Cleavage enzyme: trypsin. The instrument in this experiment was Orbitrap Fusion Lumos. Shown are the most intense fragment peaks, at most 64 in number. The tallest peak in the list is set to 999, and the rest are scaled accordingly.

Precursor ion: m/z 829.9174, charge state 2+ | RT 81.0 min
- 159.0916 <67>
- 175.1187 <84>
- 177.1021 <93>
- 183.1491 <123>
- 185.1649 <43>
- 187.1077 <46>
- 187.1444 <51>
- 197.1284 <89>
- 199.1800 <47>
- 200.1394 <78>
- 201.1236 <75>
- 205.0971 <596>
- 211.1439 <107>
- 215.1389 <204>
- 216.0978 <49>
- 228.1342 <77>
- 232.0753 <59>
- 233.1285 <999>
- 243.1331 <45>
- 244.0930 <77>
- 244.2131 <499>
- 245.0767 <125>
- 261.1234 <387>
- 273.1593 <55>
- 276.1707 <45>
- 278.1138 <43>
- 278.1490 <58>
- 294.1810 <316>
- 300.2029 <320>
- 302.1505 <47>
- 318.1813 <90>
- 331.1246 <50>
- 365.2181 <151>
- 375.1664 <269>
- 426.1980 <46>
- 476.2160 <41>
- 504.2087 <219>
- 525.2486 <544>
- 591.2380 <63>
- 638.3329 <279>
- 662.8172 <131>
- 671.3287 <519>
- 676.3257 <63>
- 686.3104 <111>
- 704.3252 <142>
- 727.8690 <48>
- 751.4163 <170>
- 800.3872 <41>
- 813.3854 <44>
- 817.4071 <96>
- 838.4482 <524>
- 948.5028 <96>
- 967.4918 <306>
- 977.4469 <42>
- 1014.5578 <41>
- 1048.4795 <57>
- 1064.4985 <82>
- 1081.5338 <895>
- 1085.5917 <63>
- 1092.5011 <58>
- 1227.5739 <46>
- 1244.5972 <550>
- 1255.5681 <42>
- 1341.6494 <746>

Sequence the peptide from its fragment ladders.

The precursor ion at m/z 829.9174 carries charge 2+, so its neutral mass is 1657.820 Da.

y ions in order from the C-terminus, measured from water plus a proton (19.018):
y2 294.1810: +275.1632 = maybe F + K; order not shown
y3 365.2181: +71.0371 = A
y4 525.2486: +160.0305 = C(+57.02)
y5 638.3329: +113.0843 = L/I
y6 751.4163: +113.0834 = L/I
y7 838.4482: +87.0319 = S
y8 967.4918: +129.0436 = E
y9 1081.5338: +114.0420 = N
y10 1244.5972: +163.0634 = Y
y11 1341.6494: +97.0522 = P
Step from the last y ion to MH+: 317.18 = residues not identified by this step

b series read N-terminus first; origin at a proton (1.007):
b2 205.0971: +204.0898 = maybe F + G; order not shown
b3 318.1813: +113.0842 = L/I

These singly charged ions give only part of the sequence: {204.0898}LPYNESLLC(cam)A{275.1632}. I and L are not distinguished.

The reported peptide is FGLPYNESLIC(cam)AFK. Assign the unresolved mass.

204.0898 Da is FG, whose residues add up to 204.090.
275.1632 Da is FK, whose residues add up to 275.163.
Whole peptide: calculated 1657.817 Da, measured 1657.820.

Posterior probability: 99%
Assignments: 233.1285 is internal PY-CO; 1081.5338 is y9; 1341.6494 is y11; 205.0971 is b2; 1244.5972 is y10; 525.2486 is y4; 838.4482 is y7; 671.3287 is y11++; 261.1234 is internal PY; 294.1810 is y2; 967.4918 is y8; 638.3329 is y5; 375.1664 is internal PYN; 504.2087 is internal PYNE; 751.4163 is y6; 365.2181 is y3; 704.3252 is internal PYNESL; 662.8172 is y11-NH3++; 183.1491 is internal LP-CO; 211.1439 is internal LP; 177.1021 is a2; 318.1813 is b3; 1064.4985 is y9-NH3; 244.0930 is internal NE; 201.1236 is internal SL; 591.2380 is internal PYNES; 232.0753 is internal C(cam)A; 331.1246 is internal NES; 216.0978 is internal NE-CO; 727.8690 is y12++; 1227.5739 is y10-NH3; 276.1707 is y2-H2O; 278.1138 is internal YN